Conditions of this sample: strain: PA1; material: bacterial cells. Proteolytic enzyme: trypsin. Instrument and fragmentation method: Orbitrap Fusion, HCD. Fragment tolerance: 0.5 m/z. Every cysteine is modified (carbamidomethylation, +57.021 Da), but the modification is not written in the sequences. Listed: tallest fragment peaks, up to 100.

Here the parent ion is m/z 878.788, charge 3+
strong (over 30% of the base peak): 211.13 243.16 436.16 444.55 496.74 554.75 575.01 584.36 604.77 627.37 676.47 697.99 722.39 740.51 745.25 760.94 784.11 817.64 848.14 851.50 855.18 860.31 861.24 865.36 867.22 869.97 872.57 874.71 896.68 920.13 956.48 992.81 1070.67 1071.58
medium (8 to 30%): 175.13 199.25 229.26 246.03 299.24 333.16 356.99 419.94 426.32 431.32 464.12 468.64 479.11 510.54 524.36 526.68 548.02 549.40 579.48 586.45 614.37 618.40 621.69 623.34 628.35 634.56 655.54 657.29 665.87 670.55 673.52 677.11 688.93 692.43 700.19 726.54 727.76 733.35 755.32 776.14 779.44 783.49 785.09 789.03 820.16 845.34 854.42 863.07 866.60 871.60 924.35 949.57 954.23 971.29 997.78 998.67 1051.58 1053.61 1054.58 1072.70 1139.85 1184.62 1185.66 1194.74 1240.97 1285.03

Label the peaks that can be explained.
175.13 = y1 | 229.26 = y2-NH3 | 333.16 = y3 | 549.40 = b6 | 627.37 = y5 | 628.35 = y5 M+1 | 697.99 = y12²⁺ | 740.51 = y6 | 869.97 = y16²⁺ | 896.68 = b9 | 956.48 = y8 | 1071.58 = y9 | 1072.70 = y9 M+1 | 1184.62 = y10

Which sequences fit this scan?
1. GLPPALFTVGTADPLLDDTLYMSAR [99%]

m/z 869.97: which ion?
What appears at m/z 869.97 is y16²⁺, namely the last 16 residues (GTADPLLDDTLYMSAR), charge 2+.